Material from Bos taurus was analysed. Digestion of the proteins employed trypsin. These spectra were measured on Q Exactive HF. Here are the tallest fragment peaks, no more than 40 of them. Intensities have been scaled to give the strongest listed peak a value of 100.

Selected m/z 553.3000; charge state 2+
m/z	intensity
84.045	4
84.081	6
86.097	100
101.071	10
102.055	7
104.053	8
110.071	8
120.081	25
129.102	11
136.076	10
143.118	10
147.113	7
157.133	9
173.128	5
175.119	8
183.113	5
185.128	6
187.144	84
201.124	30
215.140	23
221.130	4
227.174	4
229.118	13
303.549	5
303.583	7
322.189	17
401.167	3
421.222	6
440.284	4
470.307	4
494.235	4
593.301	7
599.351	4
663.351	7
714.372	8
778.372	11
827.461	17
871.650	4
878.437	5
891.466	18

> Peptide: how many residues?
9 residues long.

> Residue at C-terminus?
R (arginine).

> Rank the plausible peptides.
TILDELVM(ox)R
Probability: 99%
Other contenders: none found

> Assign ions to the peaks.
175.119 [y1] | 421.222 [y3] | 663.351 [y5] | 778.372 [y6] | 891.466 [y7] | 215.140 [b2] | 470.307 [y4-CH4SO] | 599.351 [y5-CH4SO] | 827.461 [y7-CH4SO] | 187.144 [a2] | 201.124 [int LD-CO] | 227.174 [int IL] | 229.118 [int LD] | 84.045 [imm. E-H2O] | 86.097 [imm. L/I] | 102.055 [imm. E] | 104.053 [imm. M]